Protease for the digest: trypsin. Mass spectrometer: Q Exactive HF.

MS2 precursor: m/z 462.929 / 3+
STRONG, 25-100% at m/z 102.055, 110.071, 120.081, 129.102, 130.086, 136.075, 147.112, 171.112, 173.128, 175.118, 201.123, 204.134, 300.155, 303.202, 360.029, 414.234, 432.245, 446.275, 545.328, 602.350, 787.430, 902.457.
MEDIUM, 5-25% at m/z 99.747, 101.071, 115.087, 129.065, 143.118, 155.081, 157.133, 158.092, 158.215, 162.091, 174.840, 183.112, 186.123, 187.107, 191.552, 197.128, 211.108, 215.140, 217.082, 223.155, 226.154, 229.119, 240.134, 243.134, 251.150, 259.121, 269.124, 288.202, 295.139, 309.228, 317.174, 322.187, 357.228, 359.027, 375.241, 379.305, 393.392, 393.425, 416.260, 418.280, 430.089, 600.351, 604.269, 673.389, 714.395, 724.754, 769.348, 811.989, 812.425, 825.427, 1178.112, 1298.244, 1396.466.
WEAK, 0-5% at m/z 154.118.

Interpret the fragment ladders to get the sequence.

Precursor m/z 462.929, charge 3+, neutral mass 1385.765 Da.

y ladder, read from the C-terminal end, beginning with water plus a proton (19.018):
y1 147.112: +128.094 = K
y2 204.134: +57.022 = G
y3 303.202: +99.068 = V
y4 432.245: +129.043 = E
y5 545.328: +113.083 = L/I
y6 602.350: +57.022 = G
y7 673.389: +71.039 = A
y8 787.430: +114.041 = N
End of the y ladder to MH+: 599.34 = a gap, not read here

b ions read from the N-terminal end; the starting point is a proton (1.007):
b? 375.241: +374.234 = a gap, not read here
b? 446.275: +71.034 = A
b? 600.351: +154.076 = a gap (could be G + P, in either order)
b? 714.395: +114.044 = N

Together the steps give [gap 374.234]A[gap 154.076]NAGLEVGK, with each open stretch written as its mass. I and L are not distinguished.

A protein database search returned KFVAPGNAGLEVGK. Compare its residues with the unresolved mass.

KFV accounts for the 374.234 gap (calc. 374.232).
PG accounts for the 154.076 gap (calc. 154.074).
Whole peptide: calculated 1385.767 Da, measured 1385.765.

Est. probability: 0.99
Fragment ions:
  101.071 int. AG-CO
  102.055 immonium E
  120.081 immonium F
  129.065 int. AG
  129.102 y1-H2O
  130.086 y1-NH3
  143.118 int. VA-CO
  147.112 y1
  155.081 int. PG
  171.112 int. VA
  186.123 y2-H2O
  187.107 y2-NH3
  201.123 int. EV-CO
  204.134 y2
  211.108 int. EV-H2O
  215.140 int. LE-CO
  229.119 int. EV
  243.134 int. LE
  269.124 int. PGN
  300.155 int. GLE
  303.202 y3
  357.228 b3-H2O
  375.241 b3
  414.234 y4-H2O
  418.280 a4
  432.245 y4
  446.275 b4
  545.328 y5
  600.351 b6
  602.350 y6
  673.389 y7
  714.395 b7
  787.430 y8
  825.427 b9-NH3